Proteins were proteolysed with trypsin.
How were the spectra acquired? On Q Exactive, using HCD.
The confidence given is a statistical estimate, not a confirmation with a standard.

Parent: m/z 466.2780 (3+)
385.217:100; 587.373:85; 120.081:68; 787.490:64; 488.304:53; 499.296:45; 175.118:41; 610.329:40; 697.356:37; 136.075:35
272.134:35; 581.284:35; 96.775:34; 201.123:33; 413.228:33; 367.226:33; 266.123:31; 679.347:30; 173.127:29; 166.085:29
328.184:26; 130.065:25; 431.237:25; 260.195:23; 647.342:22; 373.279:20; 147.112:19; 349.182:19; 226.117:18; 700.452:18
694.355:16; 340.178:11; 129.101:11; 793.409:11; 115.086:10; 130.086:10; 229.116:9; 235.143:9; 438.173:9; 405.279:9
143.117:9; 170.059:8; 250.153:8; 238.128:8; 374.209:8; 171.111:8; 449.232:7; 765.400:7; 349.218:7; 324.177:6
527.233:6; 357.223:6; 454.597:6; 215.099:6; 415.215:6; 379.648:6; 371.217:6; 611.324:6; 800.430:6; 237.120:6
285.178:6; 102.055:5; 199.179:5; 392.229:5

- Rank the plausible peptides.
  DRIPQSLVDLLK (0.99)

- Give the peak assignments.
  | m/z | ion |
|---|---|
| 129.101 | y_1-H2O |
| 130.086 | y_1-NH3 |
| 147.112 | y_1 |
| 173.127 | internal SL-CO |
| 201.123 | internal SL |
| 215.099 | internal VD |
| 226.117 | internal PQ |
| 229.116 | internal DL |
| 260.195 | y_2 |
| 272.134 | b_2 |
| 328.184 | internal LVD |
| 340.178 | b_6-H2O^2 |
| 349.182 | b_6^2 |
| 357.223 | a_3 |
| 373.279 | y_3 |
| 385.217 | b_3 |
| 415.215 | internal SLVD |
| 488.304 | y_4 |
| 587.373 | y_5 |
| 610.329 | b_5 |
| 679.347 | b_6-H2O |
| 697.356 | b_6 |
| 700.452 | y_6 |
| 787.490 | y_7 |
| 793.409 | b_7-NH3 |

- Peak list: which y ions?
  y1, y2, y3, y4, y5, y6 and y7.

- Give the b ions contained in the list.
  b2, b3, b5 and b6.

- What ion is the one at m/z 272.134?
  The ion b_2 accounts for m/z 272.134: the first 2 residues (DR), charge 1+.